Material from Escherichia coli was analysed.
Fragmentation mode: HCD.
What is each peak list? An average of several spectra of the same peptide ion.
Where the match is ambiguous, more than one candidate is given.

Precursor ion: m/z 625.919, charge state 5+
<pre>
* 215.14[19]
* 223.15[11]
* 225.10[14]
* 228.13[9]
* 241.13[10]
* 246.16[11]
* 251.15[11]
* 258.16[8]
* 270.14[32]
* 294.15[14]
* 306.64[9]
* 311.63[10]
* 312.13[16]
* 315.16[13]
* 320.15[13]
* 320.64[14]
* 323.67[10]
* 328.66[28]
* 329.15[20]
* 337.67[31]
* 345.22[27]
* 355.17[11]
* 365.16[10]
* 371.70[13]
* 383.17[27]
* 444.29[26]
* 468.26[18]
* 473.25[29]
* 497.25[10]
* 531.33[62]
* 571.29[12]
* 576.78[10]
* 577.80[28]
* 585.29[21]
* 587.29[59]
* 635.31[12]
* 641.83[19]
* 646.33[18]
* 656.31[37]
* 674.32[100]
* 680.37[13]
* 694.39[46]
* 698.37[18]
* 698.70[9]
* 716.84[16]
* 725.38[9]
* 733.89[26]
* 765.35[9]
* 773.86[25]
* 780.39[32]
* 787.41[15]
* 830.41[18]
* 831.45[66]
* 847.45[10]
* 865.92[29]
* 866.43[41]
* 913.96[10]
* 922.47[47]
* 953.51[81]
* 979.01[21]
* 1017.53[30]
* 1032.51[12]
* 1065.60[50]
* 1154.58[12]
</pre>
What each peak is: y2 +AR (246.16), y3 +V (345.22), y4 +V (444.29), y5 +S (531.33), y6 +Y (694.39), y7 +H (831.45), y8 +W (1017.53), y9 +H (1154.58), y9²⁺ (577.80), y10²⁺ +D (635.31), y11²⁺ +Y (716.84), y12²⁺ +N (773.86), y13²⁺ +L (830.41), y14²⁺ +A (865.92), y15²⁺ +L (922.47), y16²⁺ +I (979.01), y17³⁺ +H (698.70), y20³⁺ +ASS (780.39), b2 +TR (258.16), b4 +TN (473.25), b5 +N (587.29), b5²⁺ (294.15), b6 +S (674.32), b6²⁺ (337.67), b7 +I (787.41), b10 +ASS (1032.51), b11²⁺ +H (585.29), b12²⁺ +I (641.83), b13²⁺ +L (698.37), b14²⁺ +A (733.89), b16²⁺ +LN (847.45), y12-NH3²⁺ (765.35), y15-NH3²⁺ (913.96), b2-NH3 (241.13), b6-H2O (656.31), b6-H2O²⁺ (328.66), b6-NH3²⁺ (329.15), b11-NH3²⁺ (576.78), b14-NH3²⁺ (725.38), a6 (646.33), int. HI-CO (223.15), int. SH (225.10), int. LN (228.13), int. HI (251.15), int. SSH (312.13), int. ASSH (383.17), y14²⁺ 13C (866.43)
Likeliest peptide: TRTNNSIASSHILALNYDHWHYSVVAR (99%)
Molecular formula: C138H209N43O41
Monoisotopic mass: 3124.5591 Da
Protein match: Nucleoside-specific channel-forming protein Tsx (tsx, P0A927)
Location: 230-256
Organism: Escherichia coli
Order taken from the database: T1-R2, T3-N4, A8-S10, A26-R27